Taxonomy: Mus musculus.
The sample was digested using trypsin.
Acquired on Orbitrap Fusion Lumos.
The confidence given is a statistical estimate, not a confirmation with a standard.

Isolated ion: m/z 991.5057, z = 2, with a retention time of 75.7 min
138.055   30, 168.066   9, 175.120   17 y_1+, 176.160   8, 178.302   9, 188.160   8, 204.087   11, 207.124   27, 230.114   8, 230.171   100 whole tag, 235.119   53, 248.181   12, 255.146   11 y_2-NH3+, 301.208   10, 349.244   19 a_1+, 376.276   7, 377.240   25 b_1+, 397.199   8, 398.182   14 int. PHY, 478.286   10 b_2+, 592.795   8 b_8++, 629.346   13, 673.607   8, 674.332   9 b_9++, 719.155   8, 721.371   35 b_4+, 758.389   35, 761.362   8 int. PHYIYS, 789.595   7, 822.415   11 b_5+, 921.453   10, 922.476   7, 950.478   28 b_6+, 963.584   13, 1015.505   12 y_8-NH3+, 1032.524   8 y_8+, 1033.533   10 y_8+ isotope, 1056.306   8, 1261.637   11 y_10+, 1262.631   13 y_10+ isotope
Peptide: (+229.16)-FTQDTQPHYIYSPR (0.99)
Modified residues: a TMT 6/10/11-plex tag on the N-terminus
Calculated monoisotopic mass: 1980.9897 Da
Explained intensity: 53%
Protein: Cytoplasmic dynein 1 heavy chain 1 (Dync1h1, Q9JHU4)
Location: 2782-2795
Organism: Mus musculus
Neutral mass: 1980.997 Da